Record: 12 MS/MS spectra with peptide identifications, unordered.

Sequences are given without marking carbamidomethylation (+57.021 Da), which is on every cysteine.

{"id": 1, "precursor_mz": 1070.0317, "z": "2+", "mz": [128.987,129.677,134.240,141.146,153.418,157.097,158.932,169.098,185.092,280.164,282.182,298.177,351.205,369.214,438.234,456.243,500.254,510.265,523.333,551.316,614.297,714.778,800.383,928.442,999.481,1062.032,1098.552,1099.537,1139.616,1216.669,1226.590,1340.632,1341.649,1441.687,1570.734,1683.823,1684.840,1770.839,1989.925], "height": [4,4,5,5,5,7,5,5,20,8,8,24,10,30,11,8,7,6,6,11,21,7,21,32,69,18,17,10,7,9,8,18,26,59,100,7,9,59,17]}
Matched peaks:
| m/z | ion |
|---|---|
| 500.254 | y4+ |
| 614.297 | y5+ +N |
| 800.383 | y6+ +W |
| 928.442 | y7+ +Q |
| 999.481 | y8+ +A |
| 1098.552 | y9+ +V |
| 1226.590 | y10+ +Q |
| 1340.632 | y11+ +N |
| 1441.687 | y12+ +T |
| 1570.734 | y13+ +E |
| 1683.823 | y14+ +I |
| 1770.839 | y15+ +S |
| 185.092 | b2+ +SP |
| 298.177 | b3+ +L |
| 369.214 | b4+ +A |
| 456.243 | b5+ +S |
| 280.164 | b3-H2O+ |
| 351.205 | b4-H2O+ |
| 438.234 | b5-H2O+ |
| 551.316 | b6-H2O+ |
| 157.097 | a2+ |
| 282.182 | internal PLA |
| 1684.840 | y14+ isotope |
Proposed sequence: SPLASIETNQVAQWNSHTR
How sure: firm, 99%
Elemental formula: C91H143N29O31 | Taxon: Trichoplusia ni | Observed mass: 2138.049 Da | Order not shown by the fragments: S1-P2, S16-R19

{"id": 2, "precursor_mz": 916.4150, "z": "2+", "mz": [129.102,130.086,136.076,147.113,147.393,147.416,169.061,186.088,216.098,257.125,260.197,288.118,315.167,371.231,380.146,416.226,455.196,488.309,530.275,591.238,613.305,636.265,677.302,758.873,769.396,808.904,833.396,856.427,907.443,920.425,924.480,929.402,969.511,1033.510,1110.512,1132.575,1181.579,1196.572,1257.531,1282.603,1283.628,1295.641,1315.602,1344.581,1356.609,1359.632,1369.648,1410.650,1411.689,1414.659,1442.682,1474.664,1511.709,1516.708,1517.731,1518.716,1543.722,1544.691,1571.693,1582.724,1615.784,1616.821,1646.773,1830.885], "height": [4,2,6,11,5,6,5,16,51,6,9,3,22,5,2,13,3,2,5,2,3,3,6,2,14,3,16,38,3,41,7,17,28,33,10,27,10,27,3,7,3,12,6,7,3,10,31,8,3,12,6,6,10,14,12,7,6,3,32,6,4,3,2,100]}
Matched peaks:
| m/z | ion |
|---|---|
| 416.226 | y4+ |
| 530.275 | y5+ +N |
| 677.302 | y6+ +M[Oxidation] |
| 833.396 | y8+ +GV |
| 920.425 | y9+ +S |
| 1033.510 | y10+ +L |
| 1196.572 | y11+ +Y |
| 1359.632 | y12+ +Y |
| 1474.664 | y13+ +D |
| 1646.773 | y15+ +AT |
| 186.088 | b2+ +GQ |
| 257.125 | b3+ +A |
| 636.265 | b6+ +TDY |
| 613.305 | y6-CH4SO+ |
| 769.396 | y8-CH4SO+ |
| 856.427 | y9-CH4SO+ |
| 969.511 | y10-CH4SO+ |
| 1132.575 | y11-CH4SO+ |
| 1295.641 | y12-CH4SO+ |
| 1511.709 | y14-CH4SO+ |
| 169.061 | b2-NH3+ |
| 455.196 | b5-H2O+ |
| 288.118 | internal ATD |
| 380.146 | internal TDY |
| 136.076 | immonium Y |
Proposed sequence: GQATDYYLSGVM[Oxidation]NPSGR
How sure: firm, 99%
Elemental formula: C77H118N22O28S | Taxon: Trichoplusia ni | Observed mass: 1830.815 Da | Order not shown by the fragments: G1-Q2, G10-V11, P14-R17

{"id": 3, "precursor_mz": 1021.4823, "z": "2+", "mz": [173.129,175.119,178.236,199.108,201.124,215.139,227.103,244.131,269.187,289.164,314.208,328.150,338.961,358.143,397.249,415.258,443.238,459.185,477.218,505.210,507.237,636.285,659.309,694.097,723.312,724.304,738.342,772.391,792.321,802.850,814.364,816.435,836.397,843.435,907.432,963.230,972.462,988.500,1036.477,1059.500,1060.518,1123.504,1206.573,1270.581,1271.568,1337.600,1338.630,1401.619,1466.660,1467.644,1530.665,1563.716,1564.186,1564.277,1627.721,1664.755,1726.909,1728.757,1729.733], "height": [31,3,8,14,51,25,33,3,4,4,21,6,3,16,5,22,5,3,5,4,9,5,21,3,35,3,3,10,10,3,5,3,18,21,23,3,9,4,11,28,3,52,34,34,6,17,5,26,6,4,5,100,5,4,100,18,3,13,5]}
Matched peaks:
| m/z | ion |
|---|---|
| 175.119 | y1+ +R |
| 289.164 | y2+ +N |
| 507.237 | y4+ +AM[Oxidation] |
| 636.285 | y5+ +E |
| 723.312 | y6+ +S |
| 836.397 | y7+ +I |
| 907.432 | y8+ +A |
| 1036.477 | y9+ +E |
| 1123.504 | y10+ +S |
| 1270.581 | y11+ +F |
| 1401.619 | y12+ +M |
| 1530.665 | y13+ +E |
| 1627.721 | y14+ +P |
| 814.364 | y14++ |
| 1728.757 | y15+ +T |
| 201.124 | b2+ +SL |
| 314.208 | b3+ +I |
| 415.258 | b4+ +T |
| 772.391 | b7+ +PEM |
| 1206.573 | b11+ |
| 443.238 | y4-CH4SO+ |
| 659.309 | y6-CH4SO+ |
| 843.435 | y8-CH4SO+ |
| 1466.660 | y13-CH4SO+ |
| 1563.716 | y14-CH4SO+ |
| 1664.755 | y15-CH4SO+ |
| 397.249 | b4-H2O+ |
| 988.500 | b9-H2O+ |
| 173.129 | a2+ |
| 199.108 | internal TP |
| 215.139 | internal IT |
| 227.103 | internal PE |
| 328.150 | internal TPE |
| 358.143 | internal PEM |
| 505.210 | internal PEMF |
Proposed sequence: SLITPEMFSEAISEAM[Oxidation]NR
How sure: firm, 99%
Elemental formula: C86H140N22O31S2 | Taxon: Trichoplusia ni | Observed mass: 2040.950 Da | Order not shown by the fragments: S1-L2, A15-M16

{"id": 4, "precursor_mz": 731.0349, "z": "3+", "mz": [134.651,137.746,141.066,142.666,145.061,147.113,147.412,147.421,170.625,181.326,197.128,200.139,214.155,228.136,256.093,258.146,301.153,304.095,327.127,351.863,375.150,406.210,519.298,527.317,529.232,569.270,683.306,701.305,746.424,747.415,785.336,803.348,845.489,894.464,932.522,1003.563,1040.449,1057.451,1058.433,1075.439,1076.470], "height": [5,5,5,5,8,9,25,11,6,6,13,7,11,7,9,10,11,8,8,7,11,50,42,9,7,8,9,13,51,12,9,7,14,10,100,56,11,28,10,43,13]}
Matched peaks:
| m/z | ion |
|---|---|
| 147.113 | y1+ +K |
| 406.210 | y3+ +MQ |
| 519.298 | y4+ +L |
| 746.424 | y6+ +NI |
| 845.489 | y7+ +V |
| 932.522 | y8+ +S |
| 1003.563 | y9+ +A |
| 701.305 | b6+ |
| 1075.439 | b10+ |
| 258.146 | y2-NH3+ |
| 683.306 | b6-H2O+ |
| 785.336 | b7-NH3+ |
| 1057.451 | b10-H2O+ |
| 1058.433 | b10-NH3+ |
| 214.155 | a2+ |
| 200.139 | internal NI-CO |
| 228.136 | internal NI |
| 301.153 | internal SVN |
| 375.150 | internal TDTG |
Proposed sequence: QIENTDTGTDLASVNILMQK
How sure: good, 90%
Elemental formula: C91H155N25O35S | Observed mass: 2190.083 Da | Order not shown by the fragments: Q1-D6, T7-D10, N15-I16, M18-Q19

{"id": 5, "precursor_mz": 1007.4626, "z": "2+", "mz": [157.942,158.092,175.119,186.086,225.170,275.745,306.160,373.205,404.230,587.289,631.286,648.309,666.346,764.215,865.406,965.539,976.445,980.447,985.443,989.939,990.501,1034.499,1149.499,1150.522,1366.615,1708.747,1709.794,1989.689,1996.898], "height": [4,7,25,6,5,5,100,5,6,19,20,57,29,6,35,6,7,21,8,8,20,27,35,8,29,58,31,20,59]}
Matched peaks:
| m/z | ion |
|---|---|
| 175.119 | y1+ +R |
| 306.160 | y2+ +M |
| 865.406 | y7+ |
| 980.447 | y8+ +D |
| 1366.615 | y12+ |
| 648.309 | b6+ |
| 1034.499 | b10+ |
| 1149.499 | b11+ +D |
| 1708.747 | b16+ |
| 158.092 | y1-NH3+ |
| 631.286 | b6-NH3+ |
Proposed sequence: RFGTADVATDDLTTEDMR
How sure: good, 90%
Elemental formula: C82H132N24O33S | Taxon: Trichoplusia ni | Observed mass: 2012.911 Da | Order not shown by the fragments: R1-D6, V7-D10, L12-D16

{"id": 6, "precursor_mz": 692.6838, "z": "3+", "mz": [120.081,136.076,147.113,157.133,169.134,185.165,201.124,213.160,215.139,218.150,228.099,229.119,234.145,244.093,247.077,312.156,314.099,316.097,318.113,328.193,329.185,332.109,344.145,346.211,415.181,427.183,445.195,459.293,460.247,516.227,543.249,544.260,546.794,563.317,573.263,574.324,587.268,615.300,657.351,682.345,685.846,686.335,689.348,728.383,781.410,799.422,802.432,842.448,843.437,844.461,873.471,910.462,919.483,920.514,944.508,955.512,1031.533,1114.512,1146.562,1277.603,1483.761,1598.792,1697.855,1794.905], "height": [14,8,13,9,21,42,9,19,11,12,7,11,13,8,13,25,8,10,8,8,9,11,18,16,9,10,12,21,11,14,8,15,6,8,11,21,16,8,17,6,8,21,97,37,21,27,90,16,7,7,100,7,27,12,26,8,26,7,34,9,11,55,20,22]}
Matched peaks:
| m/z | ion |
|---|---|
| 147.113 | y1+ +K |
| 234.145 | y2+ +S |
| 573.263 | y5+ +HSD |
| 842.448 | y8+ +GLV |
| 955.512 | y9+ +L |
| 546.794 | y10++ +H |
| 685.846 | y12++ +YD |
| 1483.761 | y13+ +I |
| 1598.792 | y14+ +D |
| 1697.855 | y15+ +V |
| 1794.905 | y16+ +P |
| 689.348 | b7-NH3+ |
| 312.156 | internal PVD |
| 136.076 | immonium Y |
Proposed sequence: [Gln->pyro-Glu]-QGLPVDIYDHLGLVHSDSK
How sure: good, 95%
Elemental formula: C93H142N24O30 | Taxon: Trichoplusia ni | Observed mass: 2075.030 Da | Order not shown by the fragments: Q1-L3, Y8-D9, G12-V14, H15-D17
Probably mixed in: VINDTLAAMDSAALDDLQAK (3+, m/z 692.35): b2+ 213.160, y2+ 218.150, y3+ 346.211, y4+ 459.293, y5+ 574.324, y7+ 802.432, y8+ 873.471, y9+ 944.508, y10+ 1031.533, y11+ 1146.562, y12+ 1277.603

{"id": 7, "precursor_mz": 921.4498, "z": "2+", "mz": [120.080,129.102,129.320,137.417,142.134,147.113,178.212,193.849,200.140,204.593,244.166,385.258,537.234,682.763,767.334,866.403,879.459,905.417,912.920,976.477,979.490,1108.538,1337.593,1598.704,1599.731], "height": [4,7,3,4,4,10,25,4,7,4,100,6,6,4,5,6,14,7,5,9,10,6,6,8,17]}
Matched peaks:
| m/z | ion |
|---|---|
| 147.113 | y1+ +K |
| 244.166 | y2+ +P |
| 537.234 | b5+ |
| 767.334 | b7+ +TE |
| 866.403 | b8+ +V |
| 979.490 | b9+ +I |
| 1108.538 | b10+ +E |
| 1598.704 | b14+ |
| 129.102 | y1-H2O+ |
| 200.140 | a2+ |
| 912.920 | prec-NH3++ |
| 120.080 | immonium F |
Proposed sequence: NLGDHTEVIELDFDPK
How sure: good, 90%
Elemental formula: C81H124N20O29 | Taxon: Trichoplusia ni | Observed mass: 1840.885 Da | Order not shown by the fragments: N1-H5, T6-E7, L11-D14

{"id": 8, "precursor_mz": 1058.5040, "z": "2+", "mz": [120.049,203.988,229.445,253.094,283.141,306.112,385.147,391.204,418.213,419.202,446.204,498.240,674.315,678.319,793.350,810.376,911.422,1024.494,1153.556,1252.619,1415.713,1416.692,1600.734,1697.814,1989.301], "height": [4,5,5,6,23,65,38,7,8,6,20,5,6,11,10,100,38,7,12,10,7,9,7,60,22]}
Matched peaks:
| m/z | ion |
|---|---|
| 385.147 | y3+ +HDN |
| 810.376 | y7+ |
| 911.422 | y8+ +T |
| 1153.556 | y10+ +EL |
| 1252.619 | y11+ +V |
| 1697.814 | y15+ |
| 306.112 | b3+ +TGM[Oxidation] |
| 793.350 | y7-NH3+ |
| 253.094 | internal HD |
| 283.141 | internal PAN |
| 446.204 | internal PANY |
| 674.315 | internal PANYVE |
| 678.319 | internal PNTLHD |
Proposed sequence: TGM[Oxidation]LPANYVELTPNTLHDN
How sure: firm, 99%
Elemental formula: C91H142N24O32S | Taxon: Trichoplusia ni | Observed mass: 2114.993 Da | Order not shown by the fragments: T1-M3, P5-Y8, E10-L11, P13-L16, H17-N19

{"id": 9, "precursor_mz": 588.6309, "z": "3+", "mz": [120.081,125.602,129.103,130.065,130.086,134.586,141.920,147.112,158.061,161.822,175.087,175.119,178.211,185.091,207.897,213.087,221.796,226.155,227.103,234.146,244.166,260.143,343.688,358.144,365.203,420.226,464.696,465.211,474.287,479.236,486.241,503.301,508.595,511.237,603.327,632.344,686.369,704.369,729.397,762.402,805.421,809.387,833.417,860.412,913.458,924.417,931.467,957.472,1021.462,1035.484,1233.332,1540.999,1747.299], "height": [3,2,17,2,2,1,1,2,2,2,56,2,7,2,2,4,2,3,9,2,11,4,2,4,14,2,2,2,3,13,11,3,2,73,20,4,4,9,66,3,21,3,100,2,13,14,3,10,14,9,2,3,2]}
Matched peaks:
| m/z | ion |
|---|---|
| 147.112 | y1+ +K |
| 244.166 | y2+ +P |
| 503.301 | y4+ +MK |
| 632.344 | y5+ +E |
| 729.397 | y6+ +P |
| 365.203 | y6++ |
| 931.467 | y7+ +W[Oxidation] |
| 474.287 | b4+ |
| 603.327 | b5+ +E |
| 704.369 | b6+ +T |
| 833.417 | b7+ +E |
| 1035.484 | b8+ +W[Oxidation] |
| 809.387 | b13++ |
| 129.103 | y1-H2O+ |
| 130.086 | y1-NH3+ |
| 226.155 | y2-H2O+ |
| 913.458 | y7-H2O+ |
| 120.081 | b2-NH3++ |
| 686.369 | b6-H2O+ |
| 343.688 | b6-H2O++ |
| 805.421 | a7+ |
| 227.103 | internal PE |
| 260.143 | internal MK |
| 358.144 | internal PEM |
| 486.241 | internal PEMK |
Proposed sequence: RVAFETEW[Oxidation]PEMKPK
How sure: firm, 99%
Elemental formula: C80H122N20O23S | Taxon: Trichoplusia ni | Observed mass: 1762.871 Da | Order not shown by the fragments: R1-F4, M11-K12

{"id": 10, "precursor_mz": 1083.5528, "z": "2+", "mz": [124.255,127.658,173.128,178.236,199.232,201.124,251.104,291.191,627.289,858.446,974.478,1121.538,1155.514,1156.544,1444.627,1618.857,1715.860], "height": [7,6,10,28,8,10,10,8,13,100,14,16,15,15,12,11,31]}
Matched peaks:
| m/z | ion |
|---|---|
| 974.478 | y9+ |
| 1121.538 | y10+ +F |
| 1618.857 | y15+ |
| 1715.860 | y16+ +P |
| 858.446 | y16++ |
| 201.124 | b2+ +TV |
| 173.128 | a2+ |
| 251.104 | internal YS |
Proposed sequence: TVYSPPSSLLFGNEEEVVAK
How sure: good, 90%
Elemental formula: C98H152N22O33 | Taxon: Trichoplusia ni | Observed mass: 2165.091 Da | Order not shown by the fragments: T1-V2, Y3-S4, P6-L10, G12-K20

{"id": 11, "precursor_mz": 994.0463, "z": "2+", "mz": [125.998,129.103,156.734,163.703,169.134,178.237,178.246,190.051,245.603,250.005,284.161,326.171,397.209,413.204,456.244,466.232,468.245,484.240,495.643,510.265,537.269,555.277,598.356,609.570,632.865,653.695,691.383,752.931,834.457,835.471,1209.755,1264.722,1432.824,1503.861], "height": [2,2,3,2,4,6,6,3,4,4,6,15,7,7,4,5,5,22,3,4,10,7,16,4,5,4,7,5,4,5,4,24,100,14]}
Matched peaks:
| m/z | ion |
|---|---|
| 598.356 | y6+ |
| 1264.722 | y13+ |
| 632.865 | y13++ |
| 1432.824 | y15+ +PA |
| 1503.861 | y16+ +A |
| 284.161 | b3+ +SPV |
| 413.204 | b4+ +E |
| 484.240 | b5+ +A |
| 555.277 | b6+ +A |
| 129.103 | y1-H2O+ |
| 466.232 | b5-H2O+ |
| 537.269 | b6-H2O+ |
| 456.244 | a5+ |
| 326.171 | internal PVE |
| 397.209 | internal PVEA |
| 468.245 | internal PVEAA |
Proposed sequence: SPVEAAPAPVEAAAKPASPVK
How sure: good, 90%
Elemental formula: C89H147N23O28 | Taxon: Trichoplusia ni | Observed mass: 1986.078 Da | Order not shown by the fragments: S1-V3, P7-A8, P9-K15, P16-K21

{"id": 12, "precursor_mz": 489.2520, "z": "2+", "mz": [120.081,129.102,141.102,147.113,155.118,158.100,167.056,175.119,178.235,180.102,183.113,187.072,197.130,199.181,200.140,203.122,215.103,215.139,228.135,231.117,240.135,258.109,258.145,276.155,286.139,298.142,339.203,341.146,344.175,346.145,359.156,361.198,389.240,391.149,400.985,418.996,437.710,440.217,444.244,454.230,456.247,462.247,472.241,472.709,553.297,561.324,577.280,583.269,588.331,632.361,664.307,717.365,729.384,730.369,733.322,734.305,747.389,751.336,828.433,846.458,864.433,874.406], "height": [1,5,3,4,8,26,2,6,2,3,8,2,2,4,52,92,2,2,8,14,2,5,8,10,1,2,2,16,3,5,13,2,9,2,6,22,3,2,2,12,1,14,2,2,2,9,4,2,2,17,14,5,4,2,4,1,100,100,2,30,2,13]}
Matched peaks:
| m/z | ion |
|---|---|
| 147.113 | y1+ +K |
| 276.155 | y2+ +E |
| 389.240 | y3+ +I |
| 561.324 | y5+ +AT |
| 632.361 | y6+ +A |
| 747.389 | y7+ +D |
| 846.458 | y8+ +V |
| 231.117 | b2+ +MV |
| 346.145 | b3+ +D |
| 129.102 | y1-H2O+ |
| 258.145 | y2-H2O+ |
| 729.384 | y7-H2O+ |
| 730.369 | y7-NH3+ |
| 203.122 | a2+ |
| 187.072 | internal DA |
| 197.130 | internal TI-H2O |
| 215.103 | internal VD |
| 215.139 | internal TI |
| 258.109 | internal DAA |
| 286.139 | internal VDA |
| 359.156 | internal DAAT |
Proposed sequence: MVDAATIEK
How sure: firm, 99%
Elemental formula: C41H72N10O15S | Observed mass: 976.489 Da | Order not shown by the fragments: A5-T6

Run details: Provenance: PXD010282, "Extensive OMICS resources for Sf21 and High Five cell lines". Species in the dataset: Spodoptera frugiperda and Trichoplusia ni. Protease used: trypsin. Peaks come from MaxQuant's processed lists, in which most multiply charged fragments are given as 1+.